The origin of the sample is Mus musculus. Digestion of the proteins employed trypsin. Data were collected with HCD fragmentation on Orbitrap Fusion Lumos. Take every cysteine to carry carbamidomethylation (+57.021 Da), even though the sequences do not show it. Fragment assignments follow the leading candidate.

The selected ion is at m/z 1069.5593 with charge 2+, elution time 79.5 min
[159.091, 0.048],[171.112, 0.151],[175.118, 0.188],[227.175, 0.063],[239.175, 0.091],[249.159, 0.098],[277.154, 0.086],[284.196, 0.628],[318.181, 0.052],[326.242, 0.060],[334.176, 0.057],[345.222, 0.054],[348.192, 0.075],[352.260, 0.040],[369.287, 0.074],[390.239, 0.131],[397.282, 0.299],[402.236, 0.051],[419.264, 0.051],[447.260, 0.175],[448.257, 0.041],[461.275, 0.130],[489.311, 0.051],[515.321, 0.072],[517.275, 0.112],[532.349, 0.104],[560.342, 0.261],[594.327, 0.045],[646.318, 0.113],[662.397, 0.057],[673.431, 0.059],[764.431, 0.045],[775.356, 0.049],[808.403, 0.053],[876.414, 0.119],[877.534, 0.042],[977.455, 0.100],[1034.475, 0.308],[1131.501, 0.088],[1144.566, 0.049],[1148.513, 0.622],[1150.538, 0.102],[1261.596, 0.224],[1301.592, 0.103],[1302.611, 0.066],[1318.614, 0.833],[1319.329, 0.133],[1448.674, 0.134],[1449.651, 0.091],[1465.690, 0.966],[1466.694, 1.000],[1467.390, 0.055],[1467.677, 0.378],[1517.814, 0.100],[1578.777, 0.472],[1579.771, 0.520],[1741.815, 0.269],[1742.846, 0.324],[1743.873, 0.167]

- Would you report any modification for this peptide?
  No, none to report.

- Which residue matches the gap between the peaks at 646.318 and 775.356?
  Peak-to-peak difference 129.038; matches glutamate (E), residue mass 129.043.

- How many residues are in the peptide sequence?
  It contains 19 residues.

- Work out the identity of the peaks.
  {"y1 +R": 175.118, "y4 +NLD": 517.275, "y5 +E": 646.318, "y6 +E": 775.356, "y7 +T": 876.414, "y8 +T": 977.455, "y9 +G": 1034.475, "y10 +N": 1148.513, "y11 +I": 1261.596, "y12 +G": 1318.614, "y13 +F": 1465.690, "y14 +I": 1578.777, "y15 +Y": 1741.815, "b2 +AV": 171.112, "b3 +L": 284.196, "b4 +L": 397.282, "b5 +Y": 560.342, "b6 +I": 673.431, "b8 +FG": 877.534, "y10-NH3": 1131.501, "y12-NH3": 1301.592, "y13-NH3": 1448.674, "a4": 369.287, "a5": 532.349, "internal LL": 227.175, "internal LY-CO": 249.159, "internal LY": 277.154, "internal IFG": 318.181, "internal VLL": 326.242, "internal LLY": 390.239, "y13+i": 1466.694, "y14+i": 1579.771}

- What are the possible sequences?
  {"AVLLYIFGINGTTEENLDR": "firm, 99%"}

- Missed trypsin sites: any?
  None.

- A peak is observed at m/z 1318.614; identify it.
  The identity of the m/z 1318.614 peak is y12: the last 12 residues (GINGTTEENLDR), charge 1+.

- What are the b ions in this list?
  b2, b3, b4, b5, b6 and b8.

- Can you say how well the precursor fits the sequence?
  Against the calculated m/z of 1069.5600, the error is -0.7 ppm.